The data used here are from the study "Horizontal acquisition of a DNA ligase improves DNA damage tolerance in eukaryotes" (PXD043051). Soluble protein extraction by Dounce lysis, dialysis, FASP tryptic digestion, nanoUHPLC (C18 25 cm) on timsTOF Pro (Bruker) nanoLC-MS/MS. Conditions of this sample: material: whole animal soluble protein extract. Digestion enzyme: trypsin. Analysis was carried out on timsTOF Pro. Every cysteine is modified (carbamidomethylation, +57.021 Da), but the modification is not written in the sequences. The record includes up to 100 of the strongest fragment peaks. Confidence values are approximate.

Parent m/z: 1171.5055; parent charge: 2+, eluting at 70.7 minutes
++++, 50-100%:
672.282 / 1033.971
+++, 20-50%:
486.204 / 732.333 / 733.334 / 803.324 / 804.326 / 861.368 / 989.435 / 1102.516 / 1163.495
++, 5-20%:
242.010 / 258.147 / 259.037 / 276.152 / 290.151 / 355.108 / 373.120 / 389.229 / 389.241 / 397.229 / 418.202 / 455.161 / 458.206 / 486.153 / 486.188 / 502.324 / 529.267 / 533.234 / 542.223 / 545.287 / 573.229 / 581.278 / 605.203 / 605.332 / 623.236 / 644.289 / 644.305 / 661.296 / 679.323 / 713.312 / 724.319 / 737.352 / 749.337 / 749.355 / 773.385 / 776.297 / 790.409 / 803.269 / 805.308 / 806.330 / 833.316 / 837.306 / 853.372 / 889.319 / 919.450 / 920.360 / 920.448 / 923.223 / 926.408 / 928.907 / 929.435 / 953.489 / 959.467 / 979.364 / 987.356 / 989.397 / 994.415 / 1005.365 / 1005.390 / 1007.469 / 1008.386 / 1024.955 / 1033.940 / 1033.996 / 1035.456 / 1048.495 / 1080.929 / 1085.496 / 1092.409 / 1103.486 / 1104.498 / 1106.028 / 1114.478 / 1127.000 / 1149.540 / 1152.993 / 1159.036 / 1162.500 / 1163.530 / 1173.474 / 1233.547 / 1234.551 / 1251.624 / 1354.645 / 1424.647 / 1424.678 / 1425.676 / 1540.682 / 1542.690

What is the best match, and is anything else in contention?
DCPIWMDSSTTEECQILEK
P(correct): 99%

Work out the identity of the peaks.
276.152 y2; 389.241 y3; 502.324 y4; 790.409 y6; 919.450 y7; 1048.495 y8; 1149.540 y9; 1424.647 y12; 928.907 y15^2+; 1033.971 y17^2+; 373.120 b3; 486.204 b4; 672.282 b5; 803.324 b6; 1005.390 b8; 1092.409 b9; 258.147 y2-H2O; 773.385 y6-NH3; 1233.547 y10-NH3; 1024.955 y17-H2O^2+; 355.108 b3-H2O; 987.356 b8-H2O; 458.206 a4; 644.289 a5; 1162.500 precursor-H2O^2+; 1234.551 y10-NH3 iso1